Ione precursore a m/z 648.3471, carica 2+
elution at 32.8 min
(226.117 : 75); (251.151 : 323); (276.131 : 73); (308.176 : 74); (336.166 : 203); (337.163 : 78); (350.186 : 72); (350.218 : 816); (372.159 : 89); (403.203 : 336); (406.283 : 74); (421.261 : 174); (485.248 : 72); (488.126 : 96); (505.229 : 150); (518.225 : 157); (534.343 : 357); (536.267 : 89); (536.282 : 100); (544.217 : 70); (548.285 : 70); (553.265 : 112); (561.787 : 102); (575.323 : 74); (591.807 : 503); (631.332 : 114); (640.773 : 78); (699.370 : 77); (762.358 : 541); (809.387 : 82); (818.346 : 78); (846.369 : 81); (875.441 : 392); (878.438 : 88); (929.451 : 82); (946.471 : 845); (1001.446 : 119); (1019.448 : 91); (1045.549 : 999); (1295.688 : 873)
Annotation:
m/z 403.203: y4
m/z 518.225: y5
m/z 762.358: y7
m/z 875.441: y8
m/z 946.471: y9
m/z 1045.549: y10
m/z 591.807: y11^2+
m/z 251.151: b2
m/z 350.218: b3
m/z 421.261: b4
m/z 534.343: b5
m/z 929.451: y9-17
m/z 1295.688: p
ID: LHVAIIMDGNGR [almost certain]
Modifications: none
Calculated mass: 1294.6816 Da
Error: -1.5 ppm
Share of listed intensity explained: 72%
Protein: Isoprenyl transferase (uppS, Q9A707)
Protein positions: 23-34
Neutral mass: 1294.680 Da
Stretches of unproven order: I6-M7, G9-R12

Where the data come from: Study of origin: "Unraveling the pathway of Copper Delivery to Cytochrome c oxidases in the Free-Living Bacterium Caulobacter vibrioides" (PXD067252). Biological source: Caulobacter vibrioides NA1000. Sample conditions: strain: NA1000; material: whole cells. The digesting enzyme was trypsin. MS/MS acquired on timsTOF Pro.